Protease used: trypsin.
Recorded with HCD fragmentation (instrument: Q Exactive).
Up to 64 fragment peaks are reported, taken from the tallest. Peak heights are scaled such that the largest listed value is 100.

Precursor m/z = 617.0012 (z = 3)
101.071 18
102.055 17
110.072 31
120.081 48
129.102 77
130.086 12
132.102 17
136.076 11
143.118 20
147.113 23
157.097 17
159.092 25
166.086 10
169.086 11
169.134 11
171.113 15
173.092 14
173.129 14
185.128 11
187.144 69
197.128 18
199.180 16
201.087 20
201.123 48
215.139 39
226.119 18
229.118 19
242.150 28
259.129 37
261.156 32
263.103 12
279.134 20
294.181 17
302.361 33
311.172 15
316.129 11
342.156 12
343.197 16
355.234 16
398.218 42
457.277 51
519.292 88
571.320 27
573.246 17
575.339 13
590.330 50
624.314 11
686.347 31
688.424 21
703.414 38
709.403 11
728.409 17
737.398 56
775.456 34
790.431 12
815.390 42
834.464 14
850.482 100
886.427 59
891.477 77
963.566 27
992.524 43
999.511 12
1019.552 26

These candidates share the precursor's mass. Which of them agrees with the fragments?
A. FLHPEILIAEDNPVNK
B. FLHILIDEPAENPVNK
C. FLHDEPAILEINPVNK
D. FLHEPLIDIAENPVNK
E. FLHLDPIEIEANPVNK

A - FLHPEILIAEDNPVNK. For the b and y ions, the match counts are 12 for A, 5 for B, 5 for C, 9 for D and 5 for E.

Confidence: 99%
Fragment ions:
147.113 y_1+
457.277 y_4+
571.320 y_5+
686.347 y_6+
815.390 y_7+
886.427 y_8+
999.511 y_9+
398.218 b_3+
624.314 b_5+
737.398 b_6+
850.482 b_7+
963.566 b_8+
129.102 y_1-H2O+
130.086 y_1-NH3+
343.197 y_3-NH3+
709.403 a_6+
311.172 NPV internal
102.055 E immonium
110.072 H immonium
120.081 F immonium